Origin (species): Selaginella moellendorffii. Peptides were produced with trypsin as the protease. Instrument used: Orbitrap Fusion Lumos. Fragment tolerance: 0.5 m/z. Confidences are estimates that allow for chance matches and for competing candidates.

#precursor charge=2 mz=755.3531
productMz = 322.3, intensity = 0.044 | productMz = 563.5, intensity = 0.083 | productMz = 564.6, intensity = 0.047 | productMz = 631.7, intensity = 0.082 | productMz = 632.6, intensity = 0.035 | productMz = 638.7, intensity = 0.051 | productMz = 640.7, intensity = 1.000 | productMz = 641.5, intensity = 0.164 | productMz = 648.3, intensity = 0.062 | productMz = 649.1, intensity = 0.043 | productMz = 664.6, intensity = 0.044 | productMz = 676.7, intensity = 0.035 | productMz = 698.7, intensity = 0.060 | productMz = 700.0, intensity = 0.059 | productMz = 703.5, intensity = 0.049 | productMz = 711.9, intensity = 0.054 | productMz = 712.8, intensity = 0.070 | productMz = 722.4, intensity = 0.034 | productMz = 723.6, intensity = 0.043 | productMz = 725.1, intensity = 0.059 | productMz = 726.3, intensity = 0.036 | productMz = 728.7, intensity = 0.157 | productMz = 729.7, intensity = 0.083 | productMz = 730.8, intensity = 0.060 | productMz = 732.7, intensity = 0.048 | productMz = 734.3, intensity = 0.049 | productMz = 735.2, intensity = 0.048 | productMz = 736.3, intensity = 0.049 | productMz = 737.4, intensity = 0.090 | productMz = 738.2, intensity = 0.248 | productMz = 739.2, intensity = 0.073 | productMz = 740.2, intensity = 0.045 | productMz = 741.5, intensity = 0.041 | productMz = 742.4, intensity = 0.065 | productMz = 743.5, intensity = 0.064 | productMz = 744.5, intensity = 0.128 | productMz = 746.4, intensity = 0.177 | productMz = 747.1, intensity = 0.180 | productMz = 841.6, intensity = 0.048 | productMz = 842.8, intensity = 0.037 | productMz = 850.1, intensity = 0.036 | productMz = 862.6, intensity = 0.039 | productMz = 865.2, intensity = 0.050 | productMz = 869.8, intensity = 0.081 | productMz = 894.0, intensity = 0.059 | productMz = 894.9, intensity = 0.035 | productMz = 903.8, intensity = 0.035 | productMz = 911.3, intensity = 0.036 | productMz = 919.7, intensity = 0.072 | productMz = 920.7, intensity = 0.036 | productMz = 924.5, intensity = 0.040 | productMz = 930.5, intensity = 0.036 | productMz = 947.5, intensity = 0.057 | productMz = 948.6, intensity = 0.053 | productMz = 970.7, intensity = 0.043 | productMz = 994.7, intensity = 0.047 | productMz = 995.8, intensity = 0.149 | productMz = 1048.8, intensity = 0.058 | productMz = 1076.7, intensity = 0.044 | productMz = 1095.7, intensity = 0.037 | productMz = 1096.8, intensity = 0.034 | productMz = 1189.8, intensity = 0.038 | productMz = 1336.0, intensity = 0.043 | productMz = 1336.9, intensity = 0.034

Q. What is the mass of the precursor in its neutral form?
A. Taking the proton mass 1.00728 off the m/z and then multiplying by 2 gives 1508.692 Da.

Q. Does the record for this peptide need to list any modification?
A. Modified: yes (dioxidation on W6).

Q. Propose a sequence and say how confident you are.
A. DDPSTW(+31.99)NVQLFR, probability 90%

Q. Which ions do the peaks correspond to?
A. 322.3: y2; 563.5: y4; 1095.7: y8; 640.7: y10++; 734.3: b6; 947.5: b8; 746.4: p-H2O++

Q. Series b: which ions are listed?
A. b6 and b8.

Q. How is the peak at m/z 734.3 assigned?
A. The signal at m/z 734.3 corresponds to b6, namely the first 6 residues (DDPSTW), charge 1+.